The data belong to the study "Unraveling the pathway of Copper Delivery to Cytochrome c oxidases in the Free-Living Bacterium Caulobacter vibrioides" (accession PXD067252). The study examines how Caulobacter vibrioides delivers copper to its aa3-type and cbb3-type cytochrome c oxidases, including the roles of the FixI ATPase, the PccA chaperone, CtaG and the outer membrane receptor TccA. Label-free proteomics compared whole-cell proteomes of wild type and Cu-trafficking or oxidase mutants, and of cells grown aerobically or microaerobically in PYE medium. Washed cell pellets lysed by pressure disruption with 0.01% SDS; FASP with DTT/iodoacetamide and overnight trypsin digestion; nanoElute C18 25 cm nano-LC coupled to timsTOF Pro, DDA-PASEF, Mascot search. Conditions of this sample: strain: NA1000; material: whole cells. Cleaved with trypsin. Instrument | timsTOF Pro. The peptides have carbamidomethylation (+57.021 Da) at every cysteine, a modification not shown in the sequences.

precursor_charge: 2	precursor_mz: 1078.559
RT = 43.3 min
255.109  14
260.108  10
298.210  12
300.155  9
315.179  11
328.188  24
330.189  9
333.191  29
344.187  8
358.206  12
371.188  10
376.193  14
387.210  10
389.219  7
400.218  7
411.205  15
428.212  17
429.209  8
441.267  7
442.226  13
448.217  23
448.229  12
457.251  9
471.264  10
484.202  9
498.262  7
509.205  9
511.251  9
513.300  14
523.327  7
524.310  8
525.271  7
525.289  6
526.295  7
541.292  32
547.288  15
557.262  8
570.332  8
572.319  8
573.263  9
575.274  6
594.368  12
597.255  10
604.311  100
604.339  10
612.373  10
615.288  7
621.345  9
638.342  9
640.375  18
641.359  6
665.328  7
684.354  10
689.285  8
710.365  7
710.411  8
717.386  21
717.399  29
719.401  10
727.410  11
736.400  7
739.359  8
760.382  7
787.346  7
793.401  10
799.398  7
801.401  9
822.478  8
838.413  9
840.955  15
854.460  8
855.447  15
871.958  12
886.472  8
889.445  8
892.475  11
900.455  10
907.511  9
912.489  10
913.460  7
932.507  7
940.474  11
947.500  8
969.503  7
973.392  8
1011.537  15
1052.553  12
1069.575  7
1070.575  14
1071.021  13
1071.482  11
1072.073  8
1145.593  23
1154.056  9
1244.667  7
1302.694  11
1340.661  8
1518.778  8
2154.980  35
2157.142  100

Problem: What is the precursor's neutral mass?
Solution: Evaluating 2 × (m/z − 1.00728) gives 2155.103 Da.

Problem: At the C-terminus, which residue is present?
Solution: K, lysine.

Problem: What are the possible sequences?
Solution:
  AVADALVSQGVSQNVLGVDWK	good

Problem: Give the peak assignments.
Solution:
- DAL internal, 300.16
- y2-H2O, 315.18
- y2, 333.19
- a5, 400.22
- b5, 428.21
- VSQN internal, 429.21
- y3, 448.22
- a6, 513.30
- b6, 541.29
- y4, 547.29
- y5, 604.31
- a7, 612.37
- b7, 640.38
- y6, 717.40
- b8, 727.41
- b9, 855.45
- b10, 912.49
- y8-NH3, 913.46
- b11, 1011.54
- p-H2O++, 1069.58
- y10, 1145.59
- y11, 1244.67
- b14, 1340.66

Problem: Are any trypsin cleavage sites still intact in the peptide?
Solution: The peptide contains none.